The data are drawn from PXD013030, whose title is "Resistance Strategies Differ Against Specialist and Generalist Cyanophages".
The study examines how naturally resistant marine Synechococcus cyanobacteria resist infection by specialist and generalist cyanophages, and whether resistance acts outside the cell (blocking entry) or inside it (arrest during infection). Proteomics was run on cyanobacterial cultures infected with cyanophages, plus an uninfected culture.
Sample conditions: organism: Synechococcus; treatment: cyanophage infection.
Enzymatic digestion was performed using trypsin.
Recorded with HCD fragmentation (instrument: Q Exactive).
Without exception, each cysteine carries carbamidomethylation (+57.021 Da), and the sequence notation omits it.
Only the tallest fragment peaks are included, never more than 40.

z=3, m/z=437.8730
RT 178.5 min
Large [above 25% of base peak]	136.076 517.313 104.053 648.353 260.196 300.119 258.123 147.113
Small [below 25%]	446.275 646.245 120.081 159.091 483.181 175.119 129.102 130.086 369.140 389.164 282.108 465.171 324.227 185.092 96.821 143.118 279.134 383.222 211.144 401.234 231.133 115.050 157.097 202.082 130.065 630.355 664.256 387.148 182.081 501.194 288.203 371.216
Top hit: GGSPSDYMAWLK
Estimated probability: 99%
Calculated monoisotopic mass: 1310.5965 Da | Mass error: +0.5 ppm | Matched intensity: 79% | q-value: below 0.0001 | Residues whose order the peaks leave open: P4-D6
Fragment ions: 104.053 -> immonium M; 115.050 -> b2; 129.102 -> y1-H2O; 130.086 -> y1-NH3; 136.076 -> immonium Y; 147.113 -> y1; 157.097 -> internal SP-CO; 159.091 -> immonium W; 185.092 -> internal SP; 202.082 -> b3; 258.123 -> internal AW; 260.196 -> y2; 282.108 -> internal PSD-H2O; 300.119 -> internal PSD; 387.148 -> internal SPSD; 389.164 -> internal MAW; 446.275 -> y3; 483.181 -> b6-H2O; 501.194 -> b6; 517.313 -> y4; 646.245 -> b7-H2O; 648.353 -> y5; 664.256 -> b7